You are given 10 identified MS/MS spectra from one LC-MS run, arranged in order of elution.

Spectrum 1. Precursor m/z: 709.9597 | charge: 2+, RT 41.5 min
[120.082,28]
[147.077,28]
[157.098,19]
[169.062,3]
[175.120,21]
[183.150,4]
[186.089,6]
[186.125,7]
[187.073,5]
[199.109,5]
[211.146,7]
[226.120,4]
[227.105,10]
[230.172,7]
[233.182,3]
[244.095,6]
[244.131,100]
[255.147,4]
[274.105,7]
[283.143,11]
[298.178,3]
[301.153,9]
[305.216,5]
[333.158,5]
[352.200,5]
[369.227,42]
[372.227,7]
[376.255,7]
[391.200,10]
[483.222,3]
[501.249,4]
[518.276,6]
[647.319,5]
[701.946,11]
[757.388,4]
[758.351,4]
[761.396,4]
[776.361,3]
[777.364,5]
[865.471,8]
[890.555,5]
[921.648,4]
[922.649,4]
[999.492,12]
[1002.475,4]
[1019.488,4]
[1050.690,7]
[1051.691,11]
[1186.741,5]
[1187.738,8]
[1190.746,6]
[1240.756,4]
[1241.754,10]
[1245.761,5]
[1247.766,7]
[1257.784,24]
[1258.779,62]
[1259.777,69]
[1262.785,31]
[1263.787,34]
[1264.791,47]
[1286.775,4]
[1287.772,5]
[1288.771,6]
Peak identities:
175.12 y1
255.15 y2-NH3
305.22 intact tag
352.20 y3-NH3
369.23 y3
376.26 b1
921.65 b3
922.65 b3 M+1
1050.69 b4
Best candidate: (+304.21)-ALK(+304.21)EPPR - good
Modifications: a TMTpro tag on the N-terminus and a TMTpro tag on K3 | Elemental formula: C52[13C]14H113N13[15N]4O16 | Cleavages seen: 4 of 6 | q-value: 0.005 | Source protein: Large ribosomal subunit protein uL11 (Rpl12, P35979) | Measured neutral mass: 1417.905 Da

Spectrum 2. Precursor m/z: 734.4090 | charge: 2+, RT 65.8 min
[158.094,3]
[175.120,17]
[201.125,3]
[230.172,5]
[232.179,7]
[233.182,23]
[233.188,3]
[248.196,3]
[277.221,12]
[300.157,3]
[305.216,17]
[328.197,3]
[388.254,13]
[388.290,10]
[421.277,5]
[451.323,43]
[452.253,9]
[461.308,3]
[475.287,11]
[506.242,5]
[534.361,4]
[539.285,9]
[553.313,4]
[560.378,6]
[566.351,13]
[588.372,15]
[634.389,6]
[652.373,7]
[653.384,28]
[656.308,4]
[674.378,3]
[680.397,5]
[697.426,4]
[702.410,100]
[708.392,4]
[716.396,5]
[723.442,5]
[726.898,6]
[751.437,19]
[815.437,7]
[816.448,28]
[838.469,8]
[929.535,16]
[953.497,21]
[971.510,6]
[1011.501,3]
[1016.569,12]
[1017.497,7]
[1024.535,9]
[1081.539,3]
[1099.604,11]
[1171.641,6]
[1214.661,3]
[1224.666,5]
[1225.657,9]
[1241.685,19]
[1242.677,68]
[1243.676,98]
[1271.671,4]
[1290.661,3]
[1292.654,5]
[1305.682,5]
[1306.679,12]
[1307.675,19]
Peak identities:
305.22 intact tag
451.32 y1
452.25 b1
475.29 b2-CH4SO
539.29 b2
566.35 y2
588.37 b3-CH4SO
652.37 b3
653.38 y3
702.41 precursor-CH4SO²⁺
751.44 b4-CH4SO
815.44 b4
816.45 y4
838.47 b5-CH4SO
929.54 y5
953.50 b6-CH4SO
1016.57 y6
1017.50 b6
Best candidate: (+304.21)-M(+15.99)SIYSDK(+304.21) - firm
Modifications: a TMTpro tag on the N-terminus, oxidation on M1 and a TMTpro tag on K7 | Elemental formula: C52[13C]14H108N10[15N]4O20S | Cleavages seen: 6 of 6 | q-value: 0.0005 | Source protein: Glutamate receptor ionotropic, NMDA 1 (Grin1, P35438) | Measured neutral mass: 1466.803 Da

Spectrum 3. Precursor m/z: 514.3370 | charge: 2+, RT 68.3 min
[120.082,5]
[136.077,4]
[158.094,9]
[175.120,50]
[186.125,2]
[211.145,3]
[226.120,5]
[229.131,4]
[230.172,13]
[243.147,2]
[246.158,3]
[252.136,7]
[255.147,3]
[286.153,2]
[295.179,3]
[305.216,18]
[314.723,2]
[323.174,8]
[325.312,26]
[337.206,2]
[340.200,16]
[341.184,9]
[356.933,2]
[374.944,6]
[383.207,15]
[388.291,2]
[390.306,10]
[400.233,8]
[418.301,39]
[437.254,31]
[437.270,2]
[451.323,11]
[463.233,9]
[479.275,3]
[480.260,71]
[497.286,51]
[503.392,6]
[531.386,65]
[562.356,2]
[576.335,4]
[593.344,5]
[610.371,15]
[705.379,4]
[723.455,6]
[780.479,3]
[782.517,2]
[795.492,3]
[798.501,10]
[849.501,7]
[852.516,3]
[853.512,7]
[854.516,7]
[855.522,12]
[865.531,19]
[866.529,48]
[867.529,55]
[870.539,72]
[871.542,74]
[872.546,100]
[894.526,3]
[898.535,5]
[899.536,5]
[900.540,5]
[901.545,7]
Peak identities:
158.09 y1-NH3
175.12 y1
226.12 internal-PGA
229.13 y2-NH3
246.16 y2
252.14 internal-PPG
286.15 y3-NH3
305.22 intact tag
323.17 internal-PPGA
383.21 y4-NH3
390.31 a1
400.23 y4
418.30 b1
480.26 y5-NH3
497.29 y5
503.39 a2
531.39 b2
593.34 y6-NH3
610.37 y6
782.52 b5
Best candidate: (+304.21)-LLPPGAR - good
Modifications: a TMTpro tag on the N-terminus | Elemental formula: C41[13C]7H83N11[15N]2O11 | Cleavages seen: 5 of 6 | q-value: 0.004 | Measured neutral mass: 1026.659 Da

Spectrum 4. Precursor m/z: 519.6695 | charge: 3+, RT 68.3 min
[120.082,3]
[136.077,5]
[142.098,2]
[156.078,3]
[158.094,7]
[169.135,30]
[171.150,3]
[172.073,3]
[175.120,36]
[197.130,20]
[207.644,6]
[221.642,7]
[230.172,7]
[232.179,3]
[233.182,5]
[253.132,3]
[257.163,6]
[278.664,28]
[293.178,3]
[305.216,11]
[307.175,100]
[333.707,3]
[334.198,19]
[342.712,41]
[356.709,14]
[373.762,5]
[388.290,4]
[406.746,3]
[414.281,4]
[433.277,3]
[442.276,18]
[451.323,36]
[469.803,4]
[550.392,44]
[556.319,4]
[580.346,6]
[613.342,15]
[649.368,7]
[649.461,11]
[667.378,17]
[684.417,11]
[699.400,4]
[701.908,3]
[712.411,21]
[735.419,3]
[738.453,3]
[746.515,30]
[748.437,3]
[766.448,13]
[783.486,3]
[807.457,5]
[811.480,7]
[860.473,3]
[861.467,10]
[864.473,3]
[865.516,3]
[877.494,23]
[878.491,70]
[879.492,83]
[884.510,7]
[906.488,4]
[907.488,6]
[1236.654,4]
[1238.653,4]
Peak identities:
221.64 b1²⁺
278.66 b2²⁺
305.22 intact tag
307.18 b3²⁺
356.71 b4²⁺
373.76 y4²⁺
414.28 a1
442.28 b1
451.32 y1
550.39 y2
556.32 b2
613.34 b3
649.46 y3
684.42 a4
712.41 b4
746.52 y4
783.49 a5
811.48 b5
Best candidate: (+304.21)-HNGVVPVVK(+304.21) - firm
Modifications: a TMTpro tag on the N-terminus and a TMTpro tag on K9 | Elemental formula: C59[13C]14H123N15[15N]4O17 | Cleavages seen: 8 of 8 | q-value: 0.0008 | Source protein: Leucine--tRNA ligase, cytoplasmic (Lars1, Q8BMJ2) | Measured neutral mass: 1555.987 Da
Looks chimeric with: (+304.21)-GAFSVVR (2+), giving y1 175.12, b2 433.28, b3 580.35, b4 667.38, b5 766.45, b6 865.52

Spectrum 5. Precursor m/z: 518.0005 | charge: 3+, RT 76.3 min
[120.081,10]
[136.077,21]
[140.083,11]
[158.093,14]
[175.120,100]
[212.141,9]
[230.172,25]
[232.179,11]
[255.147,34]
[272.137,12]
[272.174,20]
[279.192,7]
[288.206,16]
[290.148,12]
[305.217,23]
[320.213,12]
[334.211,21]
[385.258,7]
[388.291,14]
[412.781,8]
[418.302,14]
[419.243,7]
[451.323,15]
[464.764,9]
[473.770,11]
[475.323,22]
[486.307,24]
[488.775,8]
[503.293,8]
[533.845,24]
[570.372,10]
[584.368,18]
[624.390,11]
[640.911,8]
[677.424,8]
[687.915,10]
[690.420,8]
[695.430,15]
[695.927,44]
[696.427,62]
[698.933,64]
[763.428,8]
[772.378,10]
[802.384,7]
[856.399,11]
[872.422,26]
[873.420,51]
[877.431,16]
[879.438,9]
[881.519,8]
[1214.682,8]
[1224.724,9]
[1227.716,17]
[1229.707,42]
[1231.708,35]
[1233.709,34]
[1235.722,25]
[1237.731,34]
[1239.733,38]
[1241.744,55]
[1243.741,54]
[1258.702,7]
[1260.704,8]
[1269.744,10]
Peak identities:
158.09 y1-NH3
175.12 y1
255.15 y2-NH3
272.17 y2
305.22 intact tag
385.26 y3
412.78 b2²⁺
486.31 y4
533.85 b4²⁺
584.37 b5²⁺
640.91 b6²⁺
Best candidate: (+304.21)-SK(+304.21)LETLPR - firm
Modifications: a TMTpro tag on the N-terminus and a TMTpro tag on K2 | Elemental formula: C57[13C]14H124N14[15N]4O19 | Cleavages seen: 5 of 7 | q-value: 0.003 | Source protein: GRIP and coiled-coil domain-containing protein 2 (Gcc2, Q8CHG3) | Measured neutral mass: 1550.980 Da

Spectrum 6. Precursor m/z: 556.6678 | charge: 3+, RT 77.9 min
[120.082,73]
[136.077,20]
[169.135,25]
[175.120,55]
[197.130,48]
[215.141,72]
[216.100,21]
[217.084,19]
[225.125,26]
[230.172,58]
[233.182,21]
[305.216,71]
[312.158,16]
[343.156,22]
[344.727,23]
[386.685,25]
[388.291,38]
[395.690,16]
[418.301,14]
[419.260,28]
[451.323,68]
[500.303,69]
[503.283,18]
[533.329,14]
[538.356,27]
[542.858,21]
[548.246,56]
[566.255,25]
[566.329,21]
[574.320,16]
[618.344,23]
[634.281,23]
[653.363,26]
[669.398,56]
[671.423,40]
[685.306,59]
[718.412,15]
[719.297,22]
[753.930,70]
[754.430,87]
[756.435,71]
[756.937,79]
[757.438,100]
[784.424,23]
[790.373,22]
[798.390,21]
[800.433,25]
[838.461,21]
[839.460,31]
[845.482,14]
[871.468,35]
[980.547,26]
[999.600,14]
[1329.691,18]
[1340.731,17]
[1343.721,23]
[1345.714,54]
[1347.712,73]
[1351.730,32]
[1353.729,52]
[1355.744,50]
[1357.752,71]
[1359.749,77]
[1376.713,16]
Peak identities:
305.22 intact tag
344.73 b3²⁺
419.26 b1
451.32 y1
500.30 b6²⁺
538.36 y2
669.40 y3
671.42 b3-NH3
784.42 y4
980.55 y6
999.60 b6
Best candidate: (+304.21)-NLRPVDMSK(+304.21) - firm
Modifications: a TMTpro tag on the N-terminus and a TMTpro tag on K9 | Elemental formula: C60[13C]14H128N16[15N]4O20S | Cleavages seen: 6 of 8 | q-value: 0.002 | Source protein: EH domain-binding protein 1 (Ehbp1, Q69ZW3) | Measured neutral mass: 1666.982 Da
Looks chimeric with: (+304.21)-FNSFAIHGSNDR (3+), giving y1 175.12, y5 548.25, b2 566.33, b3 653.36, y6 685.31, y7 798.39, b4 800.43, b5 871.47

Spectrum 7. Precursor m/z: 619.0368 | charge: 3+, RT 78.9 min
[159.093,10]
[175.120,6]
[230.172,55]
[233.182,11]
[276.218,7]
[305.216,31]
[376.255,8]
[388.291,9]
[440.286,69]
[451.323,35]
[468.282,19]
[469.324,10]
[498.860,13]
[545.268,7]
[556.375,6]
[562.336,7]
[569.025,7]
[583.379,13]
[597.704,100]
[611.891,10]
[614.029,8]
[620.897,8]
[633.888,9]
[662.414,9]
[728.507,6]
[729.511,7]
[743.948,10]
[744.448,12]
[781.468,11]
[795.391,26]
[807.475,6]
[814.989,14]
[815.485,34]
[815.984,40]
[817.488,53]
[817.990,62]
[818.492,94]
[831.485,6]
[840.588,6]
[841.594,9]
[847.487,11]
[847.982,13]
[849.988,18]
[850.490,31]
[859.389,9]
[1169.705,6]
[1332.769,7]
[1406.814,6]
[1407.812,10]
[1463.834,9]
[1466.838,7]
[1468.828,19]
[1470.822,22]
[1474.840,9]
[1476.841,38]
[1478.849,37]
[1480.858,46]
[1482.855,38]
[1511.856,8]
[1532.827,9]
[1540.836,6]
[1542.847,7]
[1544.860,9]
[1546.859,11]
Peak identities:
305.22 intact tag
440.29 a1
451.32 y1
468.28 b1
498.86 y3²⁺
556.38 y4²⁺
597.70 precursor-CH4SO³⁺
611.89 y5-H2O²⁺
620.90 y5²⁺
795.39 b4-CH4SO
859.39 b4
Best candidate: (+304.21)-YM(+15.99)EDLK(+304.21)K(+304.21) - good
Modifications: a TMTpro tag on the N-terminus, oxidation on M2, a TMTpro tag on K6 and a TMTpro tag on K7 | Elemental formula: C65[13C]21H142N12[15N]6O23S | Cleavages seen: 5 of 6 | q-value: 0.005 | Source protein: Glucose 1,6-bisphosphate synthase (Pgm2l1, Q8CAA7) | Measured neutral mass: 1854.089 Da

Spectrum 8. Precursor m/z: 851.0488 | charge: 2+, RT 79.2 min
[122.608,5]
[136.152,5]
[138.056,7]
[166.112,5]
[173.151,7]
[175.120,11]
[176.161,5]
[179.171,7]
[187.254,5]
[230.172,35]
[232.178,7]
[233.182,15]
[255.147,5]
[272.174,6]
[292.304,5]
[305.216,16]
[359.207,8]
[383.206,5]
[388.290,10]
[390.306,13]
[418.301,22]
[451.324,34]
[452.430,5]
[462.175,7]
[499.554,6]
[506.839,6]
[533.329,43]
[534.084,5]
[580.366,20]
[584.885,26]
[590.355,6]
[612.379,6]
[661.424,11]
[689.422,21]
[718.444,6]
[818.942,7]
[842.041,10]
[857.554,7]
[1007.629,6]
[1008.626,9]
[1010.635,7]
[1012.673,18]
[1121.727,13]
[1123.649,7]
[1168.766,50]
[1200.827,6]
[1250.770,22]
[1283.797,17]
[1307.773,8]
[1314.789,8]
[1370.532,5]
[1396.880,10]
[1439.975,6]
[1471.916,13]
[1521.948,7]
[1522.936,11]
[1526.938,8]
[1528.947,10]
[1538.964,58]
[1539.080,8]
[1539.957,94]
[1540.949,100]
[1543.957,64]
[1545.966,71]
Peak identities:
305.22 intact tag
390.31 a1
418.30 b1
451.32 y1
533.33 b2
580.37 y2
584.89 y5²⁺
590.36 b3
661.42 a4
689.42 b4
718.44 internal-GVK(+304.21)E
842.04 precursor-H2O²⁺
1012.67 y3
1121.73 b5
1168.77 y5
1250.77 b6
1283.80 y6
Best candidate: (+304.21)-LDGVK(+304.21)EK(+304.21) - firm
Modifications: a TMTpro tag on the N-terminus, a TMTpro tag on K5 and a TMTpro tag on K7 | Elemental formula: C58[13C]21H136N12[15N]6O21 | Cleavages seen: 6 of 6 | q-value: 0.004 | Source protein: Albumin (Alb, P07724) | Measured neutral mass: 1700.083 Da

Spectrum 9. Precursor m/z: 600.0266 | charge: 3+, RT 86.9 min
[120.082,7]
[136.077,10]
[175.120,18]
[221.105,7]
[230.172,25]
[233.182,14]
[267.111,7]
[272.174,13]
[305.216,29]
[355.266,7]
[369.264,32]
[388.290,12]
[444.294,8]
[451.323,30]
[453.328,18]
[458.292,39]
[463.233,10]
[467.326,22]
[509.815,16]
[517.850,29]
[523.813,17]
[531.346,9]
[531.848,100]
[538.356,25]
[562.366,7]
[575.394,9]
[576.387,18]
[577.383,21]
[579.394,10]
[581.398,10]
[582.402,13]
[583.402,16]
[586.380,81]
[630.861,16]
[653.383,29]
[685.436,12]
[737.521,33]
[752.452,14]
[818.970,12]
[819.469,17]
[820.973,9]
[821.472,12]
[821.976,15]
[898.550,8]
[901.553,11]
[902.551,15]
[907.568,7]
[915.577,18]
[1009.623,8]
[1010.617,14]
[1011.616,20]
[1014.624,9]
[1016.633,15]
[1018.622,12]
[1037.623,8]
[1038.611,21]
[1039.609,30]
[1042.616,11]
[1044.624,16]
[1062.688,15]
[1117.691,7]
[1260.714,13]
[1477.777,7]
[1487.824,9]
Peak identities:
305.22 intact tag
451.32 y1
458.29 b6²⁺
523.81 b7²⁺
538.36 y2
630.86 b9²⁺
653.38 y3
685.44 b4-NH3
752.45 y4
898.55 b6-NH3
915.58 b6
1260.71 b9
Best candidate: (+304.21)-RGLAVNMVDSK(+304.21) - firm
Modifications: a TMTpro tag on the N-terminus and a TMTpro tag on K11 | Elemental formula: C65[13C]14H138N18[15N]4O22S | Cleavages seen: 5 of 10 | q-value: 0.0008 | Measured neutral mass: 1797.058 Da

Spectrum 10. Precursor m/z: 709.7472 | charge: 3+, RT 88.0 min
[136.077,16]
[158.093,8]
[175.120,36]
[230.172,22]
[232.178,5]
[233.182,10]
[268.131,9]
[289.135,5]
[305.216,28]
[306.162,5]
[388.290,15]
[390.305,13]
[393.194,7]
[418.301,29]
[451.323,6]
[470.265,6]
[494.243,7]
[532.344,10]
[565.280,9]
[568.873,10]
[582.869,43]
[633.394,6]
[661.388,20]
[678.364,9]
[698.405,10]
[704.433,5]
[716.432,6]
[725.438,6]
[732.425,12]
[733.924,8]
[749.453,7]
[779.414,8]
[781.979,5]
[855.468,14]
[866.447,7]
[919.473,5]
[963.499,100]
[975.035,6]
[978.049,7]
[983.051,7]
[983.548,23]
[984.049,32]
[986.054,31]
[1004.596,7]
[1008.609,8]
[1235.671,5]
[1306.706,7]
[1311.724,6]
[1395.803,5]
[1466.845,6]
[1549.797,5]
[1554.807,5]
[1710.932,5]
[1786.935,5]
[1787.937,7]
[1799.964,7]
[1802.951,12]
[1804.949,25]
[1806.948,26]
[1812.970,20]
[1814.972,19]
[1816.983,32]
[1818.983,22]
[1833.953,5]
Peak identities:
158.09 y1-NH3
175.12 y1
289.14 y2-NH3
305.22 intact tag
306.16 y2
390.31 a1
393.19 y3
418.30 b1
470.27 internal-PSTIA
494.24 y4
532.34 b2
565.28 y5
582.87 b5²⁺
633.39 a3
661.39 b3
678.36 y6
698.41 y10²⁺
704.43 a4
716.43 b8-H2O²⁺
725.44 b8²⁺
732.43 b4
733.92 y11²⁺
779.41 y7
781.98 b9²⁺
855.47 y13²⁺
866.45 y8
963.50 y9
1395.80 y10
1466.85 y11
Best candidate: (+304.21)-LNEAK(+304.21)PSTIATSMR - firm
Modifications: a TMTpro tag on the N-terminus and a TMTpro tag on K5 | Elemental formula: C79[13C]14H161N21[15N]4O28S | Cleavages seen: 13 of 13 | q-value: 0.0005 | Source protein: Eukaryotic translation initiation factor 6 (Eif6, O55135) | Measured neutral mass: 2126.220 Da

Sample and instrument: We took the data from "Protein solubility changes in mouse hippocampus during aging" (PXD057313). The sample originates from Mus musculus. Recorded for this sample: run type: fraction series; material: hippocampus; fraction: 9. Digest: trypsin. Instrument and fragmentation method: Orbitrap Exploris 480, HCD.